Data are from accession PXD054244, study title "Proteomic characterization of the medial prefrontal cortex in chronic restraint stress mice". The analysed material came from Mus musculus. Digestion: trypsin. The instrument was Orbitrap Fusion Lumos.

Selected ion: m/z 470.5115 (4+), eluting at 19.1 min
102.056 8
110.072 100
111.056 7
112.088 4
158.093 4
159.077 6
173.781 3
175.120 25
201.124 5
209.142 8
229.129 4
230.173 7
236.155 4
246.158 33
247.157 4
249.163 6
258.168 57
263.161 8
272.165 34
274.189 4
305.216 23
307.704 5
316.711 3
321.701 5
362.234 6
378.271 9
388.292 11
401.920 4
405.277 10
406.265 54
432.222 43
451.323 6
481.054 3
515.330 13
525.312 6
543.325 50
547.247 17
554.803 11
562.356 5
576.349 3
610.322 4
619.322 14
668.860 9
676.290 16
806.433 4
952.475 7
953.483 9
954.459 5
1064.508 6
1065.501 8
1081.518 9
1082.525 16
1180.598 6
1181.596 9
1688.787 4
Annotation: y1 (175.120), y2 (246.158), y4 (432.222), y5 (547.247), y6 (676.290), y7 2+ (554.803), y8 2+ (619.322), y9 2+ (668.860), b1 (406.265), b2 (543.325), b2 2+ (272.165), b3 2+ (321.701), b5 3+ (401.920), y1-NH3 (158.093), y2-NH3 (229.129), y8-H2O 2+ (610.322), b2-H2O (525.312), b2-H2O 2+ (263.161), a1 (378.271), a2 (515.330), internal EK(+304.21) (562.356), Imm-E (102.056), Imm-H (110.072), Imm-R-NH3 (112.088), cleaved tag (305.216)
Ranking:
1. (+304.21)-THVEK(+304.21)EDGEAR: very high
PTMs: a TMTpro tag on the N-terminus and a TMTpro tag on K5
Elemental formula: C67[13C]14H133N19[15N]4O27
Theoretical neutral mass: 1878.0092 Da
Error: +4.1 ppm
Share of listed intensity explained: 68%
Backbone bonds with an ion: 9 of 10
Measured neutral mass: 1878.017 Da